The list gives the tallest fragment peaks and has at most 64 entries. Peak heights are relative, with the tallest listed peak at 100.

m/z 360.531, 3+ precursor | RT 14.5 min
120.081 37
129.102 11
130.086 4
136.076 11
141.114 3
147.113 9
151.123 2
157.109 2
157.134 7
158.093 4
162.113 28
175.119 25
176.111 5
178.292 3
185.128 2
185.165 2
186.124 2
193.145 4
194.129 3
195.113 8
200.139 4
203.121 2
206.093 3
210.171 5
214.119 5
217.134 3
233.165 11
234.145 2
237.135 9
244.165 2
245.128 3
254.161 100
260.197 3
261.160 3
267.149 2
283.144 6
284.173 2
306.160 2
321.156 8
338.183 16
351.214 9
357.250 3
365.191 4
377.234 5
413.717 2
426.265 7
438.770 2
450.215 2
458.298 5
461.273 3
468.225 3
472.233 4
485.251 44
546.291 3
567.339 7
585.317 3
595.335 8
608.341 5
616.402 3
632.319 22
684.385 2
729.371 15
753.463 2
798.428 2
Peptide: RPPPFFYR
Certainty: almost certain, 99%
Matched intensity: 65%
Cleavages seen: 6 of 7
Source protein: Y-box-binding protein 2 (Ybx2, Q9Z2C8)
Residues: 226-233
Species: Mus musculus
Precursor neutral mass: 1078.571 Da
Order not fixed by the main ion series: R1-P2
What each peak is: immonium F at 120.081; immonium Y at 136.076; y_1-H2O at 157.109; y_1-NH3 at 158.093; y_1 at 175.119; b_3²⁺ at 176.111; PP internal at 195.113; PF-CO internal at 217.134; b_2-NH3 at 237.135; PF internal at 245.128; b_2 at 254.161; y_2-NH3 at 321.156; y_2 at 338.183; b_3 at 351.214; y_5²⁺ at 365.191; y_6²⁺ at 413.717; y_3-NH3 at 468.225; y_3 at 485.251; a_5 at 567.339; b_5 at 595.335; y_4 at 632.319; y_5 at 729.371
Apparently also in the isolation window: AIVNVIGMHK [z=3] - y_1 at 147.113; b_2 at 185.128; y_2 at 284.173; y_4 at 472.233; y_5 at 585.317; y_6 at 684.385; y_7 at 798.428

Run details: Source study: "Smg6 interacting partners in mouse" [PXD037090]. Sample organism: Mus musculus. Sample conditions: material: chromatoid body from testis; genotype: control (Smg6 floxed, Ngn3-Cre negative); extract: DDX4 immunoprecipitation (chromatoid body isolation). The digesting enzyme was trypsin. Instrument = LTQ Orbitrap Elite; fragmentation = HCD.